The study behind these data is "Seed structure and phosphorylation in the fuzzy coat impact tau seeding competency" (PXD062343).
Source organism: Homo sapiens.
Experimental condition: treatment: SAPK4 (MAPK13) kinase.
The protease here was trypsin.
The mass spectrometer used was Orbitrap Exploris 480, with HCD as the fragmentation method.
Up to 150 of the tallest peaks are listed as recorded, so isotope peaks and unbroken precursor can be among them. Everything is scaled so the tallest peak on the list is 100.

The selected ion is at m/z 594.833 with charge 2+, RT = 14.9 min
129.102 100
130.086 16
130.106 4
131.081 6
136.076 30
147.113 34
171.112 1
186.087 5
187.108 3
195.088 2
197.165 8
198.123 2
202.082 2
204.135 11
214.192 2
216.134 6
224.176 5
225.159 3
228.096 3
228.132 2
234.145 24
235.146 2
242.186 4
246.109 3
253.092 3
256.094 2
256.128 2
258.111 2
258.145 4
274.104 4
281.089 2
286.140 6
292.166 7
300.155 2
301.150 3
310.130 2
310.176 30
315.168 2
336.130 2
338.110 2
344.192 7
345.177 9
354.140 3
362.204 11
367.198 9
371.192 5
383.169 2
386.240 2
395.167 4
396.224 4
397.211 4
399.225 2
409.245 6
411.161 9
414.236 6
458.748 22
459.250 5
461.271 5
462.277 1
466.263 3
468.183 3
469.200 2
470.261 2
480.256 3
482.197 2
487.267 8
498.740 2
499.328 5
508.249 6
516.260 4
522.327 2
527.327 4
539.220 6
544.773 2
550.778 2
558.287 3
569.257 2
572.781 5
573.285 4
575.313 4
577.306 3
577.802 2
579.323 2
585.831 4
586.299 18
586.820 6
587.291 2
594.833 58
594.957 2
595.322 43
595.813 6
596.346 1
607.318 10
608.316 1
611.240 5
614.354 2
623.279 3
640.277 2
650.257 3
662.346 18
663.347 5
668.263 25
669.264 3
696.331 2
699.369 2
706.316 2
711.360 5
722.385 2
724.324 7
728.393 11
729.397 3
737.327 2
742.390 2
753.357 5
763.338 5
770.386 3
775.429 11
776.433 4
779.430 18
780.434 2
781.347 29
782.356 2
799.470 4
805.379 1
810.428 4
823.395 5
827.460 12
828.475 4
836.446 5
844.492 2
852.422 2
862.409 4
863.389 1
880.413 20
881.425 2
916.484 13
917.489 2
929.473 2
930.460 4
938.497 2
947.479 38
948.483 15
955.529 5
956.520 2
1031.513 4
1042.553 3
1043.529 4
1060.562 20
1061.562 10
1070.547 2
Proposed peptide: KLD(cam)LSNVQSK (confidence 90%)
PTMs: carbamidomethylation on D3 | Formula: C50H89N15O18 | Share of listed intensity explained: 47% | Bond coverage: 9 of 9 | Observed mass: 1187.651 Da | Order not fixed by the main ion series: none
Labelled peaks: 129.10 [y1-H2O] | 130.09 [y1-NH3] | 130.11 [y1-H2O isotope] | 147.11 [y1] | 214.19 [a2] | 216.13 [y2-H2O] | 224.18 [b2-H2O] | 225.16 [b2-NH3] | 234.15 [y2] | 235.15 [y2 isotope] | 242.19 [b2] | 301.15 [int SNV] | 315.17 [int LSN] | 344.19 [y3-H2O] | 345.18 [y3-NH3] | 362.20 [y3] | 386.24 [a3] | 396.22 [b3-H2O] | 397.21 [b3-NH3] | 399.23 [int LD(cam)L] | 414.24 [b3] | 461.27 [y4] | 462.28 [y4 isotope] | 558.29 [y5-NH3] | 575.31 [y5] | 585.83 [prec-H2O++] | 594.83 [prec++] | 614.35 [b5] | 662.35 [y6] | 663.35 [y6 isotope] | 711.36 [b6-NH3] | 728.39 [b6] | 729.40 [b6 isotope] | 775.43 [y7] | 776.43 [y7 isotope] | 799.47 [a7] | 810.43 [b7-NH3] | 827.46 [b7] | 929.47 [y8-H2O] | 930.46 [y8-NH3] | 938.50 [b8-NH3] | 947.48 [y8] | 948.48 [y8 isotope] | 955.53 [b8] | 1042.55 [b9] | 1043.53 [y9-NH3] | 1060.56 [y9] | 1061.56 [y9 isotope]